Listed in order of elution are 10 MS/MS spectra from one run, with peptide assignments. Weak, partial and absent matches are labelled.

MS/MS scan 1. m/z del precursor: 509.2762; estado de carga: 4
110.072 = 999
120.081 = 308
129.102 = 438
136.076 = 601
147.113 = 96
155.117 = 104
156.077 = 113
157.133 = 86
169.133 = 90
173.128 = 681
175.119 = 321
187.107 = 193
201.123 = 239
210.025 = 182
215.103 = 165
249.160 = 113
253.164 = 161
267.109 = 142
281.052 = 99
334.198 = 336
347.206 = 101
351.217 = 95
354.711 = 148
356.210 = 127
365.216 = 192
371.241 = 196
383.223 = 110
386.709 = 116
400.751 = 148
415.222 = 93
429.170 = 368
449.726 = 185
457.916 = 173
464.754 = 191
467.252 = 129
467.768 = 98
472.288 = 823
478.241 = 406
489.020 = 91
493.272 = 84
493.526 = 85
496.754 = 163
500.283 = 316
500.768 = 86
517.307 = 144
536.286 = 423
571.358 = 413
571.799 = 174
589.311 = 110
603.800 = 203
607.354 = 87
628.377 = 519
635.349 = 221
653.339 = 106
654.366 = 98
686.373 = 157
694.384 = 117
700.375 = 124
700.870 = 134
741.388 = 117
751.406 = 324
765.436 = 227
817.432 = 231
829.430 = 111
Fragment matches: 175.119 y(1) +R, 536.286 y(4) +TLM(ox), 635.349 y(5) +V, 386.709 y(6)++ +H, 829.430 y(7) +G, 415.222 y(7)++, 496.754 y(8)++ +Y, 603.800 y(10)++ +DV, 653.339 y(11)++ +V, 371.241 b(3) +IRT, 500.283 b(4) +E, 628.377 b(5) +K, 365.216 b(6)++ +T, 700.375 b(12)++, 467.252 b(12)+++, 571.358 y(5)-CH4SO, 354.711 y(6)-CH4SO++, 765.436 y(7)-CH4SO, 383.223 y(7)-CH4SO++, 464.754 y(8)-CH4SO++, 571.799 y(10)-CH4SO++, 253.164 b(2)-NH3, 356.210 b(6)-H2O++, 741.388 b(13)-NH3++, 472.288 a(4), 493.272 precursor-CH4SO++++, 110.072 imm(H), 136.076 imm(Y), 493.526 precursor-CH4SO++++ isotope, 700.870 b(12)++ isotope
Ranked matches:
* IRTEKTVDVYGHVTLM(ox)R - near certain, 99%

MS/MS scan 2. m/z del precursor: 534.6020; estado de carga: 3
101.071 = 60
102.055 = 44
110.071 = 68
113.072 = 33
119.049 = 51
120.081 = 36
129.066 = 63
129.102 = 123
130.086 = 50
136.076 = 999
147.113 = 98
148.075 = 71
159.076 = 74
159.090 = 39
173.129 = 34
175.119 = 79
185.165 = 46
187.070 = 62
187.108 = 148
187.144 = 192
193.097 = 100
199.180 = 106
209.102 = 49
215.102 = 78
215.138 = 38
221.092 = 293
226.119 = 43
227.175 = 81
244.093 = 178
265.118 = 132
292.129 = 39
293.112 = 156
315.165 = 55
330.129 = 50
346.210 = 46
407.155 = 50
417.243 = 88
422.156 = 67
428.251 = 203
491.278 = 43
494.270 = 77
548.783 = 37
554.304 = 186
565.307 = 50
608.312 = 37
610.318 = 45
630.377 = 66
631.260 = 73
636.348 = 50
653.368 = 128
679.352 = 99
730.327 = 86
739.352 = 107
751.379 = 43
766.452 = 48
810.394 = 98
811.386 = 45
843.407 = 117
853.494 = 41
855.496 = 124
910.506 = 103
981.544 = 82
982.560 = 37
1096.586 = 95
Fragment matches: 147.113 y(1) +K, 346.210 y(3) +AQ, 417.243 y(4) +A, 554.304 y(5) +H, 653.368 y(6) +V, 766.452 y(7) +I, 853.494 y(8) +S, 910.506 y(9) +G, 981.544 y(10) +A, 491.278 y(10)++, 1096.586 y(11) +D, 548.783 y(11)++, 221.092 b(2) +YG, 292.129 b(3) +A, 407.155 b(4) +D, 129.102 y(1)-H2O, 130.086 y(1)-NH3, 636.348 y(6)-NH3, 193.097 a(2), 129.066 int. GA, 159.076 int. AD-CO, 187.070 int. AD, 187.108 int. DV-CO, 209.102 int. HA, 215.102 int. DV, 244.093 int. GAD, 330.129 int. DVD, 101.071 imm(Q), 110.071 imm(H), 136.076 imm(Y)
Ranked matches:
* YGADVDAGSIVHAAQK - near certain, 99%

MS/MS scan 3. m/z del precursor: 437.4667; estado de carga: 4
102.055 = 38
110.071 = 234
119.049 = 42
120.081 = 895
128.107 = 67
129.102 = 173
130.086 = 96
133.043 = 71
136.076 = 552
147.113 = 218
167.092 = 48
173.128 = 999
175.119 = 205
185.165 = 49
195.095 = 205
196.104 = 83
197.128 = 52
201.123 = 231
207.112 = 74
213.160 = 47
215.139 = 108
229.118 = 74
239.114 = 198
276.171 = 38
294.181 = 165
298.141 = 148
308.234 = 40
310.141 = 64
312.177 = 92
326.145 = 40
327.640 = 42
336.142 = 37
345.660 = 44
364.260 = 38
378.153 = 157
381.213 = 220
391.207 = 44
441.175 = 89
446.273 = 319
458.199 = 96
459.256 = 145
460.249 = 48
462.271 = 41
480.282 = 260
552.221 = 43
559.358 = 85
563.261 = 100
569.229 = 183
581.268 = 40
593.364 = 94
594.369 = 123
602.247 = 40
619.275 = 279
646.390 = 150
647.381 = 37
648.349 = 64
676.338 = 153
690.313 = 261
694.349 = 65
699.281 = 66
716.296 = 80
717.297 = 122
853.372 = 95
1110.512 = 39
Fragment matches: 175.119 y(1) +R, 312.177 y(2) +H, 619.275 y(4) +C(cam)F, 310.141 y(4)++, 690.313 y(5) +A, 345.660 y(5)++, 853.372 y(6) +Y, 1110.512 y(9) +SGL, 201.123 b(2) +SL, 602.247 y(4)-NH3, 173.128 a(2), 102.055 imm(E), 110.071 imm(H), 120.081 imm(F), 133.043 imm(C(cam)), 136.076 imm(Y)
Ranked matches:
* SLELGHSGLYAC(cam)FHR - near certain, 99%
Likely co-fragmented peptide: THSDQFLVSFK, charge 3, m/z 436.89; its peaks: 147.113 y(1), 239.114 b(2), 294.181 y(2), 326.145 b(3), 381.213 y(3), 441.175 b(4), 480.282 y(4), 569.229 b(5), 593.364 y(5), 716.296 b(6)

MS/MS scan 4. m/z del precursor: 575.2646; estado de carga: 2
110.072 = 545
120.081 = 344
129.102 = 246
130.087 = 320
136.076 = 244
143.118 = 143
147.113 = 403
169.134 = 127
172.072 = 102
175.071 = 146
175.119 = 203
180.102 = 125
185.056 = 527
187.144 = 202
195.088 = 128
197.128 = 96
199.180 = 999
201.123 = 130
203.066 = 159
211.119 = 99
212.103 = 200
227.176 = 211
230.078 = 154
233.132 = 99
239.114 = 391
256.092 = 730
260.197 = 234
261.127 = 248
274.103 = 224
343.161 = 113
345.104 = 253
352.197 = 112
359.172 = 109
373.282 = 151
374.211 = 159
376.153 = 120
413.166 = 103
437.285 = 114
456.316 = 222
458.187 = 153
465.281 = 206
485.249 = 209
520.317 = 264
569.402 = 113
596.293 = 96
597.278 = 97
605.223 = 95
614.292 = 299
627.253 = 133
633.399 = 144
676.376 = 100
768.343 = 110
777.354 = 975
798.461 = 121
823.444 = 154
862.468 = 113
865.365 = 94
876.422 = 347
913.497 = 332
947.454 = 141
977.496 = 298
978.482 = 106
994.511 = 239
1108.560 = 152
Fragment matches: 175.119 y(1) +R, 485.249 y(3) +YF, 614.292 y(4) +E, 777.354 y(5) +Y, 876.422 y(6) +V, 947.454 y(7) +A, 203.066 b(2) +DS, 274.103 b(3) +A, 185.056 b(2)-H2O, 256.092 b(3)-H2O, 175.071 a(2), 120.081 imm(F), 136.076 imm(Y)
Ranked matches:
* DSAVYEYFR - near certain, 99%
Likely co-fragmented peptide: IITHPNFNGNTLDNDIM(ox)LIK, charge 4, m/z 575.55; its peaks: 147.113 y(1), 227.176 b(2), 260.197 y(2), 373.282 y(3), 465.281 b(4), 520.317 y(4), 633.399 y(5), 676.376 b(6), 823.444 b(7), 862.468 y(7), 977.496 y(8), 994.511 b(9)

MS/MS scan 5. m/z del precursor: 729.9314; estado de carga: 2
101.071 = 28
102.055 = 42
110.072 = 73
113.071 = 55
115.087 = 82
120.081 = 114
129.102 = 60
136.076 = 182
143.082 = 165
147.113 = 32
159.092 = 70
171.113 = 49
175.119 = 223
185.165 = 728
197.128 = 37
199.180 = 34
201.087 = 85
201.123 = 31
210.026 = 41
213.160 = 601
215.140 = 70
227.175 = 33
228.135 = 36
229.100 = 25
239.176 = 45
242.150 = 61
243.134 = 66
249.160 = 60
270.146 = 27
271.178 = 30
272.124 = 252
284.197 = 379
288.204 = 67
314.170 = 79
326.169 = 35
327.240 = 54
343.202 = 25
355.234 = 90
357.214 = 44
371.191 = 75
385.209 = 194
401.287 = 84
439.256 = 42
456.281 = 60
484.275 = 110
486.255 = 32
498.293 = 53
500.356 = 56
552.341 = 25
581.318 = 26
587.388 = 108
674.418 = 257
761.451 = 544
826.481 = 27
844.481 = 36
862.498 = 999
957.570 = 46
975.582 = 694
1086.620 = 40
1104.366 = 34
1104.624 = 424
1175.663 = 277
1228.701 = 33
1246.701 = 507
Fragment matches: 175.119 y(1) +R, 288.204 y(2) +I, 401.287 y(3) +L, 500.356 y(4) +V, 587.388 y(5) +S, 674.418 y(6) +S, 761.451 y(7) +S, 862.498 y(8) +T, 975.582 y(9) +L, 1104.624 y(10) +E, 1175.663 y(11) +A, 1246.701 y(12) +A, 213.160 b(2) +LV, 284.197 b(3) +A, 355.234 b(4) +A, 484.275 b(5) +E, 271.178 y(2)-NH3, 844.481 y(8)-H2O, 957.570 y(9)-H2O, 1086.620 y(10)-H2O, 185.165 a(2), 327.240 a(4), 456.281 a(5), 115.087 int. AA-CO, 143.082 int. AA, 171.113 int. VA, 197.128 int. LT-H2O, 199.180 int. LI-CO, 201.087 int. AE, 215.140 int. LT, 227.175 int. LI, 242.150 int. VAA, 243.134 int. EL, 272.124 int. AAE, 314.170 int. AEL, 371.191 int. VAAE, 385.209 int. AAEL, 102.055 imm(E)
Ranked matches:
* LVAAELTSSSVLIR - near certain, 99%

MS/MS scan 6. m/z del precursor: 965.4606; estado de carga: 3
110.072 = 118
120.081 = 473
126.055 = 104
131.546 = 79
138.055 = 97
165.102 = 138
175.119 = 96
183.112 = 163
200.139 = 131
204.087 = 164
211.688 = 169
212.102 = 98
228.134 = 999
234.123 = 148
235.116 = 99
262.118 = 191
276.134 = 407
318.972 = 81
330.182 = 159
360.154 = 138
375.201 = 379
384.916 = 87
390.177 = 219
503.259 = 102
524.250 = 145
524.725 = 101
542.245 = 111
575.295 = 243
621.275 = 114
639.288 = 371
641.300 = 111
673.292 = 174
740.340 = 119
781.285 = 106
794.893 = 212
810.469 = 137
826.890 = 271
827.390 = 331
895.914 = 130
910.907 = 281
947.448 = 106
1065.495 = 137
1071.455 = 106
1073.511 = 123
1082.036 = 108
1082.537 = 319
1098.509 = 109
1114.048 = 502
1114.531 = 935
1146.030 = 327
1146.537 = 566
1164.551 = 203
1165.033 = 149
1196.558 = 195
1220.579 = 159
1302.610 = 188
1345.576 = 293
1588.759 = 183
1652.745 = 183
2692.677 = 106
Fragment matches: 175.119 y(1) +R, 1345.576 y(11), 673.292 y(11)++, 1652.745 y(14) +PPI, 826.890 y(14)++, 1146.030 y(20)++, 1196.558 y(21)++ +T, 228.134 b(2) +IN, 375.201 b(3) +F, 503.259 b(4) +Q, 1071.455 y(9)-CH4SO, 641.300 y(11)-CH4SO++, 794.893 y(14)-CH4SO++, 1164.551 y(21)-CH4SO++, 200.139 a(2), 390.177 int. NFQ, 639.288 int. PGM(ox)LSH, 110.072 imm(H), 120.081 imm(F), 827.390 y(14)++ isotope, 1146.537 y(20)++ isotope
Ranked matches:
* INFQTPGM(ox)LSHPPIPITDM(ox)AEHMER - toss-up, 60%
* INFQTPGM(ox)LSHPPIPITDMAEHM(ox)ER - long shot, 30%
The doubt is over which residue is modified.

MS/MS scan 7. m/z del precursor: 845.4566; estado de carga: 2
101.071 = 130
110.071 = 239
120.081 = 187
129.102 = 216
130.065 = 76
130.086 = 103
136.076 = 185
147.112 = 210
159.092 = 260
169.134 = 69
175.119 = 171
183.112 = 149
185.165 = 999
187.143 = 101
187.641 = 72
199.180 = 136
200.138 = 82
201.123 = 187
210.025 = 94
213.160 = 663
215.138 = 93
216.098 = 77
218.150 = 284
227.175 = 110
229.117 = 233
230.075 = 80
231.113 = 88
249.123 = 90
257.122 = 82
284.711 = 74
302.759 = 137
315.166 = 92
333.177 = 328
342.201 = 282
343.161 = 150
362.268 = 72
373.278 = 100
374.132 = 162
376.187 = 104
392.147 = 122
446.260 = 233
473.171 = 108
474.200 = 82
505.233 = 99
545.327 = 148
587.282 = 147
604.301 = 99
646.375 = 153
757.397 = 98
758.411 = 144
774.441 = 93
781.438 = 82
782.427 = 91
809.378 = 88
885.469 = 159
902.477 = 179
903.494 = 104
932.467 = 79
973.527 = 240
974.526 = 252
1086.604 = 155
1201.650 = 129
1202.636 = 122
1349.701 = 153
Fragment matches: 147.112 y(1) +K, 218.150 y(2) +A, 333.177 y(3) +D, 446.260 y(4) +I, 545.327 y(5) +V, 646.375 y(6) +T, 774.441 y(7) +Q, 973.527 y(9) +AQ, 1086.604 y(10) +L, 1201.650 y(11) +D, 213.160 b(2) +IV, 342.201 b(3) +E, 604.301 b(5) +FD, 129.102 y(1)-H2O, 130.086 y(1)-NH3, 200.138 y(2)-H2O, 201.123 y(2)-NH3, 315.166 y(3)-H2O, 885.469 y(8)-NH3, 185.165 a(2), 229.117 int. VE, 257.122 int. QQ, 374.132 int. EFD-H2O, 376.187 int. VEF, 392.147 int. EFD, 101.071 imm(Q), 120.081 imm(F), 974.526 y(9) isotope
Ranked matches:
* IVEFDLAQQTVIDAK - near certain, 99%

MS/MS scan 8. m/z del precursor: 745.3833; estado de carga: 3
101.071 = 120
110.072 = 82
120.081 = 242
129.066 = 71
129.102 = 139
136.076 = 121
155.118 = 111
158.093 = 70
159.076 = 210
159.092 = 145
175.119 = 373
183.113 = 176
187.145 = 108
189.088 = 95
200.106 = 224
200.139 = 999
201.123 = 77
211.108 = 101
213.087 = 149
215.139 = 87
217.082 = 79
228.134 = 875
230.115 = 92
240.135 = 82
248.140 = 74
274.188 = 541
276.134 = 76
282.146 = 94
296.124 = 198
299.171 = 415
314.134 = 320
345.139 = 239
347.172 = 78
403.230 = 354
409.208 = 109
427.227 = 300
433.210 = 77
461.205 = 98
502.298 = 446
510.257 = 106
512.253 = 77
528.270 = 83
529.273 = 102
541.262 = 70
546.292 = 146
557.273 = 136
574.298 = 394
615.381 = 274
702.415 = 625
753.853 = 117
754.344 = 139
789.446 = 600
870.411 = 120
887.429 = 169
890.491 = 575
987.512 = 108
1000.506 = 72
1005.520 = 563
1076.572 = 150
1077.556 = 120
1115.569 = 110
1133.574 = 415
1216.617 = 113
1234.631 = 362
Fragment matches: 175.119 y(1) +R, 274.188 y(2) +V, 403.230 y(3) +E, 502.298 y(4) +V, 615.381 y(5) +L, 702.415 y(6) +S, 789.446 y(7) +S, 890.491 y(8) +T, 1005.520 y(9) +D, 1133.574 y(11) +GA, 1234.631 y(12) +T, 228.134 b(2) +NL, 299.171 b(3) +A, 427.227 b(4) +Q, 574.298 b(5) +F, 887.429 b(8) +PDT, 1000.506 b(9) +I, 158.093 y(1)-NH3, 987.512 y(9)-H2O, 1115.569 y(11)-H2O, 1216.617 y(12)-H2O, 211.108 b(2)-NH3, 282.146 b(3)-NH3, 557.273 b(5)-NH3, 200.139 a(2), 129.066 int. GA, 159.076 int. TG, 183.113 int. SL-H2O, 187.145 int. TI-CO, 189.088 int. TS, 201.123 int. SL, 213.087 int. PD, 215.139 int. TI, 217.082 int. DT, 230.115 int. TGA, 248.140 int. QF-CO, 276.134 int. QF, 296.124 int. PDT-H2O, 314.134 int. PDT, 345.139 int. TGAD, 347.172 int. AQF, 461.205 int. FPDT, 528.270 int. PDTIT, 101.071 imm(Q), 120.081 imm(F)
Ranked matches:
* NLAQFPDTITGADTSSLVEVR - near certain, 99%

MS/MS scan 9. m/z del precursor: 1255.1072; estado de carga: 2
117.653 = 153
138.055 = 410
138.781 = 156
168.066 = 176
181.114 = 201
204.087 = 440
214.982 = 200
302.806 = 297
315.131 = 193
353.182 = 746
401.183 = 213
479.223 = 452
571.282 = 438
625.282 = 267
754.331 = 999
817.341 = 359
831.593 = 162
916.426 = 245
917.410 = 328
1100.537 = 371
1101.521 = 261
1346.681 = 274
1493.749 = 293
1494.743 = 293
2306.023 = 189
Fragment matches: 571.282 y(5), 817.341 y(7) +MD, 916.426 y(8) +V, 1100.537 y(10) +LA, 1346.681 y(12) +FV, 1493.749 y(13) +F, 353.182 b(3) +(pyro)-QLQ, 625.282 b(6) +SGQ, 754.331 b(7) +E, 917.410 b(8) +Y, 479.223 b(5)-H2O, 315.131 int. GQE, 1494.743 y(13) isotope
Ranked matches:
* (pyro)-QLQSGQEYVFFVLAVMDHAESK - very likely, 90%

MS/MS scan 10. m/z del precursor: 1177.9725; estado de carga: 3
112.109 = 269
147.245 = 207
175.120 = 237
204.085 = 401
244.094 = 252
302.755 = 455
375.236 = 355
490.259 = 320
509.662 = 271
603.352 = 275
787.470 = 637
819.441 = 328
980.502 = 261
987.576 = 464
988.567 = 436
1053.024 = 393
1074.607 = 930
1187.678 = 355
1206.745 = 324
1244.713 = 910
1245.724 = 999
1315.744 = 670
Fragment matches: 175.120 y(1) +R, 375.236 y(3) +LS, 490.259 y(4) +D, 603.352 y(5) +L, 787.470 y(7) +AL, 987.576 y(9) +SL, 1074.607 y(10) +S, 1187.678 y(11) +L, 1244.713 y(12) +G, 1315.744 y(13) +A, 1245.724 y(12) isotope
Ranked matches:
* LQELHLQENSIELLEDQALAGLSSLALLDLSR - very likely, 90%

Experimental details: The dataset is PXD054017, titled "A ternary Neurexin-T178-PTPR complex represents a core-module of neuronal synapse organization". The study's record names Mus musculus and Rattus norvegicus. Proteolytic enzyme: trypsin.